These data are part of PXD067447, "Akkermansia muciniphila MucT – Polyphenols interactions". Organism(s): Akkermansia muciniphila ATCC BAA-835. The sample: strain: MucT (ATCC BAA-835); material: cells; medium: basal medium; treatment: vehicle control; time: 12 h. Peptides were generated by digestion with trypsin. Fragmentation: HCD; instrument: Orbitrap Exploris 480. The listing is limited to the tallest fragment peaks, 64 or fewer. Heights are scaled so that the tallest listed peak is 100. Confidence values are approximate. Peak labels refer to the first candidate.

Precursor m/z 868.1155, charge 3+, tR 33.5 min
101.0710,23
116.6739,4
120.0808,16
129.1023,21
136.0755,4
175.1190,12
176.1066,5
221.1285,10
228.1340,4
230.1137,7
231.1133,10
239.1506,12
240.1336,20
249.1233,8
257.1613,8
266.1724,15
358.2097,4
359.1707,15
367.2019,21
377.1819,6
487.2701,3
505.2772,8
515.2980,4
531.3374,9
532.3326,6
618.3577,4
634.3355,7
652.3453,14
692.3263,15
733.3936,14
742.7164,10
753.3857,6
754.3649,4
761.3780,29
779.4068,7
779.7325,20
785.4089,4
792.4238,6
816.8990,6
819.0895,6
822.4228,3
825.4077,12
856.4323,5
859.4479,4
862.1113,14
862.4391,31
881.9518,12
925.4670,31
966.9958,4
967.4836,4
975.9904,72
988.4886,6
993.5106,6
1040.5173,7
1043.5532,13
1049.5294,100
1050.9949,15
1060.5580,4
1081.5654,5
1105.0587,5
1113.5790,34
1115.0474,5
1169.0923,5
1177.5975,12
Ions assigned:
mz,ion
175.1190,y1 +R
531.3374,y4 +SLR
266.1724,y4^2
733.3936,y6 +SD
367.2019,y6^2
761.3780,y13^2
825.4077,y14^2 +Q
881.9518,y15^2 +L
925.4670,y16^2 +S
975.9904,y17^2 +T
1049.5294,y18^2 +F
1113.5790,y19^2 +K
742.7164,y19^3
1177.5975,y20^2 +Q
819.0895,y21^3 +T
249.1233,b2 +FT
377.1819,b3 +Q
505.2772,b4 +K
652.3453,b5 +F
753.3857,b6 +T
1081.5654,b9 +SLQ
816.8990,y14-17^2
967.4836,y17-17^2
1040.5173,y18-18^2
1105.0587,y19-17^2
1169.0923,y20-17^2
231.1133,b2-18
359.1707,b3-18
487.2701,b4-18
634.3355,b5-18
822.4228,b7-18
221.1285,a2
862.1113,precursor-18^3
862.4391,precursor-17^3
230.1137,int. TQ
257.1613,int. QK
358.2097,int. TQK
101.0710,Imm-Q
120.0808,Imm-F
Peptide call: FTQKFTSLQPVMQFADSDSLRR
Estimated probability: 90%
Competing matches: none found
Mods: none
Calculated mass: 2601.3010 Da
Error: +9.1 ppm
Bonds covered: 12 of 21
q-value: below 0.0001
Source protein: oligopeptidase A (Amuc_2167, B2UPU6)
Residues: 218-239